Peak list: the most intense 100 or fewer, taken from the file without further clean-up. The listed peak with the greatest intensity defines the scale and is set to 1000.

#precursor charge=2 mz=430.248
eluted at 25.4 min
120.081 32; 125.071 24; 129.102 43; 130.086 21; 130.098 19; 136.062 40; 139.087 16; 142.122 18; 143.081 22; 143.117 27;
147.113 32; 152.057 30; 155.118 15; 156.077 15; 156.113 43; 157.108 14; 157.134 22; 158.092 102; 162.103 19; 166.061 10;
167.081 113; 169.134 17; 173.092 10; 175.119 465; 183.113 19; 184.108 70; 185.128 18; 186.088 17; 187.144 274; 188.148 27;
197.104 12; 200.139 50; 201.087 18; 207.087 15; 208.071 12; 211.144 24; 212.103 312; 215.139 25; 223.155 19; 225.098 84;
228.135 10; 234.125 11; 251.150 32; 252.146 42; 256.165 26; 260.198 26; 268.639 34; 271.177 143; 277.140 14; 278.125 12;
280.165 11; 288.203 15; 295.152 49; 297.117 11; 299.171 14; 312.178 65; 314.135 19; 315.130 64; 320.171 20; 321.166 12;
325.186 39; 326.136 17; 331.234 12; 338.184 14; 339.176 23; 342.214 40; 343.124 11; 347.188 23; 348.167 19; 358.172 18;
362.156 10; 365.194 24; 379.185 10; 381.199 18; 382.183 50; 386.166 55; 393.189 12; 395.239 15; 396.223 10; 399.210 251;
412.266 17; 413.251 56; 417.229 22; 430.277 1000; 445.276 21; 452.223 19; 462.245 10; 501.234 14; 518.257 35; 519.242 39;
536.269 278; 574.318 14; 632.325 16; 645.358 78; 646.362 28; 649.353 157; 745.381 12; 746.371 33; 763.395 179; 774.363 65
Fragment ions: 129.10 y1-H2O; 130.09 y1-NH3; 147.11 y1; 187.14 a2; 188.15 a2 13C; 215.14 b2; 260.20 y2; 331.23 y3; 445.28 y4; 574.32 y5; 645.36 y6; 646.36 y6 13C
Suggested sequence: TLAENALK (strong, 90%)
Modifications: none
Theoretical neutral mass: 858.4811 Da
Matched intensity: 11%
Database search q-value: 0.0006
Protein: Probable alcohol dehydrogenase (PMI0657, B4ESZ6)
Protein positions: 352-359
Protein's organism: Proteus mirabilis
Observed mass: 858.481 Da
Order not fixed by the main ion series: T1-L2

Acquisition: Species in the dataset: Candida albicans and Proteus mirabilis HI4320. Experimental condition: strain: HI4320; medium: KBM cell culture medium; treatment: none (unconditioned medium); time: 5 h. The sample was digested using trypsin. Measurements were performed with Q Exactive HF as the instrument.